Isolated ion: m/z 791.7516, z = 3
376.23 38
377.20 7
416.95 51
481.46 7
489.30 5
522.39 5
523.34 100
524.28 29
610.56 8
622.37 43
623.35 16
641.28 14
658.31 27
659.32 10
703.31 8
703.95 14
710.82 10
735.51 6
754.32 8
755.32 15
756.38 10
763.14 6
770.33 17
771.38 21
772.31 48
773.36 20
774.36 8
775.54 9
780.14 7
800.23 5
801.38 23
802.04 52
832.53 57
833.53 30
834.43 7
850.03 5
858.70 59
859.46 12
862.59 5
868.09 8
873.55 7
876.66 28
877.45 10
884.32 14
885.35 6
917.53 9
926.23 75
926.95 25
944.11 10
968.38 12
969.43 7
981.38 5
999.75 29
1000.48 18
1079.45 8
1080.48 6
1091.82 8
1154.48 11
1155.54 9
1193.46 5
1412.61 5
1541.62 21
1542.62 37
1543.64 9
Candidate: TSQGNAVNPVWEEEPIVFK(+229.16) - high, 99%
Modified residues: a TMT 6/10/11-plex tag on K19
Chemical formula: C105[13C]4H166N25[15N]O33
Theoretical neutral mass: 2372.2215 Da
Error: +4.8 ppm
Cleavages seen: 11 of 18
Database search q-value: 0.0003
Observed mass: 2372.233 Da
Stretches of unproven order: T1-G4, N5-V7, P9-V10
Ion assignments: y1+ = 376.23, y1+ isotope = 377.20, y5++ = 416.95, y6++ = 481.46, y2+ = 523.34, y2+ isotope = 524.28, y8++ = 610.56, y3+ = 622.37, y3+ isotope = 623.35, b7-NH3+ = 641.28, b7+ = 658.31, b7+ isotope = 659.32, y9++ = 703.31, y4+ = 735.51, b8-H2O+ = 754.32, b8-NH3+ = 755.32, b14++ = 771.38, b8+ = 772.31, b8+ isotope = 773.36, y11++ = 801.38, y5+ = 832.53, y5+ isotope = 833.53, y12++ = 858.70, b16++ = 876.66, b17++ = 926.23, b10+ = 968.38, b10+ isotope = 969.43, b18++ = 999.75, y15++ = 1000.48, b11+ = 1154.48, b11+ isotope = 1155.54, b13+ = 1412.61, b14+ = 1541.62

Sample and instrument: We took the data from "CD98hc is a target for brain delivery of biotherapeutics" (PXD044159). This sample is of Homo sapiens origin. Digestion protease: trypsin. MS/MS on Orbitrap Fusion, fragmentation by CID. MS2 resolution: low (0.5 m/z tolerance).